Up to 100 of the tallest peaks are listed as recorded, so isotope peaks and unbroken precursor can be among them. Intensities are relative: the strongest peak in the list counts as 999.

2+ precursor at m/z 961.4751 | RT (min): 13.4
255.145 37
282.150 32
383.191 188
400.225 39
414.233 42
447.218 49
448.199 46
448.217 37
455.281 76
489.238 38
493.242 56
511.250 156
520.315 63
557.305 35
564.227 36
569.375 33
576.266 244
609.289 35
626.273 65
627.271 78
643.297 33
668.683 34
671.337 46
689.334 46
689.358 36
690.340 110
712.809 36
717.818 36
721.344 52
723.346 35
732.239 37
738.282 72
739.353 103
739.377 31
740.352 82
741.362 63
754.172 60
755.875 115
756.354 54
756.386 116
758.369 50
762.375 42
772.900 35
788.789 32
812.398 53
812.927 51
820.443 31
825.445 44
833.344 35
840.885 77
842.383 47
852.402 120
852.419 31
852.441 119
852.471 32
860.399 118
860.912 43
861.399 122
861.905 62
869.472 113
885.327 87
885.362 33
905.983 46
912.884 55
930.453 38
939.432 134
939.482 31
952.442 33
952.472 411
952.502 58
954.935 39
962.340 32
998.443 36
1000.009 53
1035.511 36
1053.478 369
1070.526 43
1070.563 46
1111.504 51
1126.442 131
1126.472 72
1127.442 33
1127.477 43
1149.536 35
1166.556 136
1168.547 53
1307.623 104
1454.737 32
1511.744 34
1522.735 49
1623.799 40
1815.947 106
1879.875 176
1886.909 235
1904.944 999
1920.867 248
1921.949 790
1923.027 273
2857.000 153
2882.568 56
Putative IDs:
1) (cam)-QLTQDLLNSYIENEGK	50%
Fragment ions: 447.218 is y(4), 576.266 is y(5), 689.358 is y(6), 852.402 is y(7), 939.432 is y(8), 1053.478 is y(9), 1166.556 is y(10), 1522.735 is y(13), 1623.799 is y(14), 812.398 is y(14)^2, 400.225 is b(3), 643.297 is b(5), 756.386 is b(6), 869.472 is b(7), 1070.563 is b(9), 671.337 is y(6)-H2O, 1149.536 is y(10)-NH3, 689.334 is y(12)-NH3^2, 383.191 is b(3)-NH3, 511.250 is b(4)-NH3, 626.273 is b(5)-NH3, 739.353 is b(6)-NH3, 852.441 is b(7)-NH3, 952.472 is precursor-H2O^2, 1921.949 is precursor, 740.352 is b(6)-NH3 iso1, 741.362 is b(6)-NH3 iso2

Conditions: Taxon: Mus musculus. Recorded for this sample: material: sperm; genotype: wild type; extract: urea lysate, trypsin digest. Peptides were generated by digestion with trypsin. Instrument used: timsTOF Pro.